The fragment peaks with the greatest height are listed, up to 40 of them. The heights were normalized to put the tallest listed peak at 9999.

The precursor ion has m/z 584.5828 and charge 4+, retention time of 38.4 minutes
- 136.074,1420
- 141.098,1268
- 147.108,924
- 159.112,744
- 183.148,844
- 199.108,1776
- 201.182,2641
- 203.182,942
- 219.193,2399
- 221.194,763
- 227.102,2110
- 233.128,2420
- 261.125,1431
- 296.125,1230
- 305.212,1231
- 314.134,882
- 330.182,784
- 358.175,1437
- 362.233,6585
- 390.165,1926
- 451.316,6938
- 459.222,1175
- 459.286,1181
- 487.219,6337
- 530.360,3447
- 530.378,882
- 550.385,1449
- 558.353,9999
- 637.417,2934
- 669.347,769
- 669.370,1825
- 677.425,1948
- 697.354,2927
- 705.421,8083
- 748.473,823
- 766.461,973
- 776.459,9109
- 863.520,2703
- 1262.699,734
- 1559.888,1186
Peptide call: (itraq8)-GPVFAPPYEPLPESVK(itraq8) - high
Chemical formula: C97[13C]14H171N23[15N]2O29; Calculated monoisotopic mass: 2334.3085 Da; Matched intensity: 81%; Backbone bonds with an ion: 10 of 15; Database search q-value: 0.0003
Fragment annotation:
* 136.07 = immonium Y
* 199.11 = internal-EP-CO
* 227.10 = internal-EP
* 233.13 = internal-PY-CO
* 261.13 = internal-PY
* 296.13 = internal-PES-H2O
* 305.21 = intact tag
* 314.13 = internal-PES
* 358.18 = internal-PPY
* 362.23 = b1
* 390.17 = internal-PYE
* 451.32 = y1
* 459.29 = b2
* 487.22 = internal-PPYE
* 530.36 = a3
* 550.39 = y2
* 558.35 = b3
* 637.42 = y3
* 677.43 = a4
* 697.35 = internal-PPYEPL
* 705.42 = b4
* 766.46 = y4
* 776.46 = b5
* 863.52 = y5

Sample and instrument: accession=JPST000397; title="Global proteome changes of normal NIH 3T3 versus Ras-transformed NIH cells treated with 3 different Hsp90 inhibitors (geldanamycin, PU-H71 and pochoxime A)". The sample was sourced from Mus musculus. Recorded for this sample: material: cultured fibroblast cells; time: 24 h treatment; medium: DMEM with 10% fetal bovine serum; mixed in run: normal NIH-3T3 and Ras-transformed NIH-3T3 cells treated with vehicle (DMSO), geldanamycin, PU-H71 or pochoxime A. Proteins were subjected to digestion with trypsin. Which instrument? TripleTOF 5600.